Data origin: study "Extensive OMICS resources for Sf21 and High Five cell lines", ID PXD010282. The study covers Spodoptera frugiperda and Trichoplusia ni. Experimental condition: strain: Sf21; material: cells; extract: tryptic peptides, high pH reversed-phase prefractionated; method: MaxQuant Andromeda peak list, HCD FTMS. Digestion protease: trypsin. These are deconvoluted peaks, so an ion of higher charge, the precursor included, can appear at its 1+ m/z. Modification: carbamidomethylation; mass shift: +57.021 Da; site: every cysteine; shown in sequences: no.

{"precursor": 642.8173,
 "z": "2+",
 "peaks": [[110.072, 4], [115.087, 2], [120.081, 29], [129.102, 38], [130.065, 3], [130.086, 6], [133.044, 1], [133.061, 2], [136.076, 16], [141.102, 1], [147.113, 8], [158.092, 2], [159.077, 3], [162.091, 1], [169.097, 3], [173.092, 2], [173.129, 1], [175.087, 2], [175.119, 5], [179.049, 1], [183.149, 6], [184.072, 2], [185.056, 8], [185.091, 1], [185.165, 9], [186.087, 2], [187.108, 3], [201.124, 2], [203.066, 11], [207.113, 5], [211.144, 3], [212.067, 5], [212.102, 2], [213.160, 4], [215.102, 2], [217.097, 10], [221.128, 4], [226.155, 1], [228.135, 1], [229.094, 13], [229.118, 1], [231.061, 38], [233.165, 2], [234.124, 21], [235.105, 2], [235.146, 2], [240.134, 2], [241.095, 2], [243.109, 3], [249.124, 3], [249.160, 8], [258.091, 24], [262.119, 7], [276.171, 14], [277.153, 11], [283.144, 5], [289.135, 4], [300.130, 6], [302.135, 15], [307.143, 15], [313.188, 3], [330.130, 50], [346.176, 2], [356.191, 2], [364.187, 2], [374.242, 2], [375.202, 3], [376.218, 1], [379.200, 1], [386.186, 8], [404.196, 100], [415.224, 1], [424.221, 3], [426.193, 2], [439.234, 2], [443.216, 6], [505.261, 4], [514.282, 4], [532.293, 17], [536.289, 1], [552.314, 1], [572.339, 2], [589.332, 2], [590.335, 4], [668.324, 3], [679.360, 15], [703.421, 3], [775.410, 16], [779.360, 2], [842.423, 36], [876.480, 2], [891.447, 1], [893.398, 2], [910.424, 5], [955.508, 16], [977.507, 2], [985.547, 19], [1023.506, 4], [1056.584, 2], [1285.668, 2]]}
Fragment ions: y1 at 147.113; y2 at 307.143; y3 at 404.196; y4 at 532.293; y5 at 679.360; y6 at 842.423; y7 at 955.508; b2 at 231.061; b3 at 330.130; b4 at 443.216; y1-H2O at 129.102; y1-NH3 at 130.086; y2-H2O at 289.135; y3-H2O at 386.186; y4-H2O at 514.282; a2 at 203.066; a3 at 302.135; internal-VI-CO at 185.165; internal-DV-CO at 187.108; internal-VI at 213.160; internal-DV at 215.102; internal-KP at 226.155; internal-IY-CO at 249.160; internal-PC at 258.091; internal-FK at 276.171; internal-IY at 277.153; internal-IYF at 424.221; internal-YFK at 439.234; internal-YFKP at 536.289; internal-IYFK at 552.314; imm(F) at 120.081; imm(C(cam)) at 133.044; imm(Y) at 136.076
Matches:
1) DDVIYFKPCK [almost certain]
Mods: only the fixed ones
Molecular formula: C59H89N13O17S
Monoisotopic mass: 1283.6220 Da
Mass error: -1.5 ppm
Matched intensity: 68%